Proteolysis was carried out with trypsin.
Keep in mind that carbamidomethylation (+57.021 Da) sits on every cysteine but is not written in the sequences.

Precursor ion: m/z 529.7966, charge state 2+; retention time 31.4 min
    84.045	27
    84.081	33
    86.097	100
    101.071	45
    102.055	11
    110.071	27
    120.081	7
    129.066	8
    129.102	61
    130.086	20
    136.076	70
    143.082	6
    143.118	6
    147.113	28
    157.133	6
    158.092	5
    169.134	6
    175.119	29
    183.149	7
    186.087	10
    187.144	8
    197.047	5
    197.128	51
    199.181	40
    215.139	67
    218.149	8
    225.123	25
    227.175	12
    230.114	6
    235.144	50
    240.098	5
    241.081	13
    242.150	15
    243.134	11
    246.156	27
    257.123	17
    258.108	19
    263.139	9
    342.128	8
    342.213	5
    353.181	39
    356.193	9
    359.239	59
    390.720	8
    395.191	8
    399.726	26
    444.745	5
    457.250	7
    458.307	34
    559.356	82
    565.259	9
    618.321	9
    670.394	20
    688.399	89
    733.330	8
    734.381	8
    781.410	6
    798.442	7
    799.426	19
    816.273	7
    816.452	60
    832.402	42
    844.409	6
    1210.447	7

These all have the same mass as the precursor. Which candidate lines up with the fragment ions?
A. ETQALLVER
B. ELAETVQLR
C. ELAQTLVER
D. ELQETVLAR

D
Matched b and y ions stand at 1 for A, 3 for B, 3 for C and 8 for D.

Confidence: very high
Explained peaks: {"84.045": "imm(E-H2O)", "86.097": "imm(L/I)", "101.071": "imm(Q)", "102.055": "a1", "158.092": "y1-NH3", "175.119": "y1", "215.139": "a2", "225.123": "b2-H2O", "230.114": "int QE-CO", "240.098": "int QE-H2O", "242.150": "int LQ", "243.134": "b2", "246.156": "y2", "258.108": "int QE", "342.213": "y3-NH3", "353.181": "b3-H2O", "359.239": "y3", "399.726": "y7-H2O^2", "458.307": "y4", "559.356": "y5", "688.399": "y6", "798.442": "y7-H2O", "799.426": "y7-NH3", "816.452": "y7"}